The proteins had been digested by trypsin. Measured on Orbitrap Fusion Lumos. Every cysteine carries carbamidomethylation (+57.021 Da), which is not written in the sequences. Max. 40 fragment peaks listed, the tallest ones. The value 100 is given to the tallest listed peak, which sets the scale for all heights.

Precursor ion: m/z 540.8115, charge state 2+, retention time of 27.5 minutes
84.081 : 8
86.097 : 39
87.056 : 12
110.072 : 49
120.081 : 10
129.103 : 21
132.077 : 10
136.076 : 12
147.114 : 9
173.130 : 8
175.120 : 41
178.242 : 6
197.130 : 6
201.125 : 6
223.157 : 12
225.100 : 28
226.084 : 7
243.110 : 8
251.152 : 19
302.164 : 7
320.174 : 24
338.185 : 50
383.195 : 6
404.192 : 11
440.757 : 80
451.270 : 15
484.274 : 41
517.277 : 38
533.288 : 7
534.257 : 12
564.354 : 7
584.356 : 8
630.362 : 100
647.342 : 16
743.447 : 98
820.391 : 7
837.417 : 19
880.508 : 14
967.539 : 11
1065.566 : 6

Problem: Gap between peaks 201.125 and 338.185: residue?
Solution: Measured gap 137.060 versus residue mass 137.059: a match to histidine (H).

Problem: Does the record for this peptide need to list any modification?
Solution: None.

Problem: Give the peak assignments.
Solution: 175.12 is y1 | 404.19 is y3 | 517.28 is y4 | 630.36 is y5 | 743.45 is y6 | 880.51 is y7 | 440.76 is y7 2+ | 967.54 is y8 | 484.27 is y8 2+ | 201.13 is b2 | 338.19 is b3 | 451.27 is b4 | 564.35 is b5 | 320.17 is b3-H2O | 173.13 is a2 | 223.16 is internal-HL-CO | 225.10 is internal-SH | 251.15 is internal-HL | 86.10 is imm L/I | 87.06 is imm N | 110.07 is imm H

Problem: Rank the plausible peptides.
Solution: ISHLLLNDR - very strong, 99%

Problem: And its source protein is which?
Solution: DUF3943 domain-containing protein (D2S45_06650, A0A3R8HPL0), residues 549 to 557; the same sequence is also encoded elsewhere (other genes: 8).

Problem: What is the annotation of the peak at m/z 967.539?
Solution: What appears at m/z 967.539 is y8, namely the last 8 residues (SHLLLNDR), charge 1+.